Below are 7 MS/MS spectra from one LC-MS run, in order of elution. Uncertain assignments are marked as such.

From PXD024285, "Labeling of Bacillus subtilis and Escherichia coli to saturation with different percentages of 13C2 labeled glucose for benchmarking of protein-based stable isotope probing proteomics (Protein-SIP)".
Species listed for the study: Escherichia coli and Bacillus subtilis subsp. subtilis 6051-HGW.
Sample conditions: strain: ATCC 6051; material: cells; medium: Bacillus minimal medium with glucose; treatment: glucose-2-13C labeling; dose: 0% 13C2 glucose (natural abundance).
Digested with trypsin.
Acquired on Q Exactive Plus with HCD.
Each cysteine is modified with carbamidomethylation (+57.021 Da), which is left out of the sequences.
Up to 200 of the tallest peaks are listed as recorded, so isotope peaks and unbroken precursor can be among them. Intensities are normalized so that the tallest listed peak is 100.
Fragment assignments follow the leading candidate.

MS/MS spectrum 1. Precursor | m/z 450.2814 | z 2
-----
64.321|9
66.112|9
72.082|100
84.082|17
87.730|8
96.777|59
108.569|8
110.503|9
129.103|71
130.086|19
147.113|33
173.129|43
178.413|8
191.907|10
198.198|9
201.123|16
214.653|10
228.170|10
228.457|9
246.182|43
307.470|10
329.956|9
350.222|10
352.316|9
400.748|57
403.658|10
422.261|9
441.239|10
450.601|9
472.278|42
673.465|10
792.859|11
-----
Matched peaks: none made
Match: no peptide assigned

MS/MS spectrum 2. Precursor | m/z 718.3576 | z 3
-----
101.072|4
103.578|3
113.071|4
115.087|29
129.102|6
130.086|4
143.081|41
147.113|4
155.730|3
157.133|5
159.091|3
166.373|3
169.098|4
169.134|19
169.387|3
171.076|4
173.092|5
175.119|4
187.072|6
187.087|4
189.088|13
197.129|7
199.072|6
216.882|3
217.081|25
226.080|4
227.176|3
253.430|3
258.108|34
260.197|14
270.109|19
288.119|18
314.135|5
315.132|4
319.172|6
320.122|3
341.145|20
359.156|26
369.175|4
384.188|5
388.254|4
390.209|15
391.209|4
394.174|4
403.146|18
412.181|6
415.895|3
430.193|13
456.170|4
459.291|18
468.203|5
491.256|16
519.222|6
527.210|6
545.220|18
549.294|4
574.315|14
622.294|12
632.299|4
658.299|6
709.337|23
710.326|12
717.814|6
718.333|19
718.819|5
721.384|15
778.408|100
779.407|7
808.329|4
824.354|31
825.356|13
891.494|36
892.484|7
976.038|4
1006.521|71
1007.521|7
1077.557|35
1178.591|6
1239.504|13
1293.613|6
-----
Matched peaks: {"129.102": "y1-H2O", "130.086": "y1-NH3", "147.113": "y1", "258.108": "int(AEG)", "341.145": "b4-H2O", "359.156": "b4", "412.181": "b5-H2O", "430.193": "b5", "778.408": "y7", "779.407": "y7 13C", "891.494": "y8", "1006.521": "y9", "1007.521": "y9 13C", "1077.557": "y10"}
Match: DSVGAVVMGPYADLAEGM(ox)KVK
Conf.: good, 90%
Other possibilities: none
Intensity explained: 38%

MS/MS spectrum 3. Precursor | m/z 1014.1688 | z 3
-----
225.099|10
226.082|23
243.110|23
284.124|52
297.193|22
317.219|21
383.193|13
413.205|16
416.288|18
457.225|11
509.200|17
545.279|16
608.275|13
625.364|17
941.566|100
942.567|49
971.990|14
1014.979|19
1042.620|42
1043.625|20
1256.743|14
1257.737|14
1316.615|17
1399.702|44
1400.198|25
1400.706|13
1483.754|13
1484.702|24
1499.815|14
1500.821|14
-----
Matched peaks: none made
Match: no confident match

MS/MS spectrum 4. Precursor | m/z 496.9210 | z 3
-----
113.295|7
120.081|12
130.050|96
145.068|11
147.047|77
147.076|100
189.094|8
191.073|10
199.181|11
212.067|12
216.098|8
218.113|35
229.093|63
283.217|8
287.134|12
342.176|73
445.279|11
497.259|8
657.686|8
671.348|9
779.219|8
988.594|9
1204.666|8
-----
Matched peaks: none made
Match: unassigned

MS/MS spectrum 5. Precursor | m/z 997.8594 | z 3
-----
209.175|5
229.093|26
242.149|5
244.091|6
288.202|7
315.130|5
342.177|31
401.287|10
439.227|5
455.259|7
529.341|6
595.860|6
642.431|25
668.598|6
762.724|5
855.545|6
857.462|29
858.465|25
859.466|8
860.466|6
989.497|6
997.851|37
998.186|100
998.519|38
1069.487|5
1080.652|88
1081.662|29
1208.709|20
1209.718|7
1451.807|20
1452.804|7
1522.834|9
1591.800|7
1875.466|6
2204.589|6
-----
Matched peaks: none made
Match: no peptide assigned
Several fragments fit a peptide of similar m/z: NNILSQASQAMLAQANQQPQNVLQLLR (3+, m/z 997.86): b2 229.093, y2 288.202, b3 342.177, y3 401.287, b4 455.259, y5 642.431, y7 855.545, y9 1080.652, y10 1208.709

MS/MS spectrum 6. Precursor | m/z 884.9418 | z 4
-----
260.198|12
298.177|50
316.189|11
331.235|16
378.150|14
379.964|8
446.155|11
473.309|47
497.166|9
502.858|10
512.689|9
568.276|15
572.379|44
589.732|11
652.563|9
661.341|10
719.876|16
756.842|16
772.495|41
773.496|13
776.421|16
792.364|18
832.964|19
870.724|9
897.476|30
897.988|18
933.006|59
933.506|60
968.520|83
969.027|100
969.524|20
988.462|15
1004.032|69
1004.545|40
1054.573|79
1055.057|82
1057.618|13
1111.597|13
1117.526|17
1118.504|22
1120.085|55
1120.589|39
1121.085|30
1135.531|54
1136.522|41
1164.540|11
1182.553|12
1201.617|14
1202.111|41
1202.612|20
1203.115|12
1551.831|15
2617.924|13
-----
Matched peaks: none made
Match: no confident match

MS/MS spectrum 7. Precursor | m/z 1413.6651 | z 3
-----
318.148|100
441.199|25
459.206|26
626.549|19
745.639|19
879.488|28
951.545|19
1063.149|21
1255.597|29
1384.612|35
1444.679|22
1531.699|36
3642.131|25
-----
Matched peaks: {"441.199": "b4-H2O", "459.206": "b4", "879.488": "b8", "1255.597": "y10", "1384.612": "y11", "1531.699": "y12"}
Match: TLDELPPLPENAEEDVLQEEADLFFENFNQTFEDIK
Conf.: tentative, 60%
Other possibilities: none